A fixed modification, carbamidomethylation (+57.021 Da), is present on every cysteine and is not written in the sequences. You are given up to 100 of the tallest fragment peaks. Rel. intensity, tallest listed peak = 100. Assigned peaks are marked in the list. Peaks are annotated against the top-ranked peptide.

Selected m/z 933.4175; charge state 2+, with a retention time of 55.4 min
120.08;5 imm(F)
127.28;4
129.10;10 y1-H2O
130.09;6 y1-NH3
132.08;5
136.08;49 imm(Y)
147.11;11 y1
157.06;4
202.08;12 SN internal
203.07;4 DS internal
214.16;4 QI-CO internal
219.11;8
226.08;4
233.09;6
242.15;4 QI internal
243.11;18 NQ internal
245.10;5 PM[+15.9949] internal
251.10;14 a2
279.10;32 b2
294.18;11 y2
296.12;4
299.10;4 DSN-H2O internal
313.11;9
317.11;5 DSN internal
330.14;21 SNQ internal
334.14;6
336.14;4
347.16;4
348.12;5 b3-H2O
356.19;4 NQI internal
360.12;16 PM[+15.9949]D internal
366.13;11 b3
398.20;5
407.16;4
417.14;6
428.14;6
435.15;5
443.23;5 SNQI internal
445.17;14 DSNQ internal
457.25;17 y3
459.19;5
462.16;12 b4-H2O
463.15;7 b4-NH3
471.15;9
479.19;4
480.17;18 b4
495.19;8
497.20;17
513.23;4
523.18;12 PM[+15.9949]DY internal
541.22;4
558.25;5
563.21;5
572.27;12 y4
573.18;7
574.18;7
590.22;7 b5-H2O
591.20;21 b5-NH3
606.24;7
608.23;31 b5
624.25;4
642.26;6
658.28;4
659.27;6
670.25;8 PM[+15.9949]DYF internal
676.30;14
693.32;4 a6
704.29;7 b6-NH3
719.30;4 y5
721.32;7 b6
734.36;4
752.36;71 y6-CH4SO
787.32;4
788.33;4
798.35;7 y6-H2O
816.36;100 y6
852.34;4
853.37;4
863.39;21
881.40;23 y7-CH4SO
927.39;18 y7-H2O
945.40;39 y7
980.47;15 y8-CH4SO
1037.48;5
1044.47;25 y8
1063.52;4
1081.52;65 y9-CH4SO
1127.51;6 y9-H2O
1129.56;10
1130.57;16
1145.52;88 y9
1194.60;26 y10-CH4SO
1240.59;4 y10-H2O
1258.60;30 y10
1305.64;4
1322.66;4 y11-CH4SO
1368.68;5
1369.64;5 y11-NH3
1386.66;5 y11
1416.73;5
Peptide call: YDSNQITVEPM[+15.9949]DYFK
How sure: almost certain, 99%
Bond coverage: 13 of 14 | Residues the ladder does not order: Y1-D2

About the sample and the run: Conditions of this sample: organism: Metallosphaera javensis and Candidatus Micrarchaeota ARM-1; material: whole cells; treatment: co-culture with symbiont ARM-1. Protein digestion was performed with trypsin. Fragmentation: HCD; instrument: Orbitrap Exploris 480.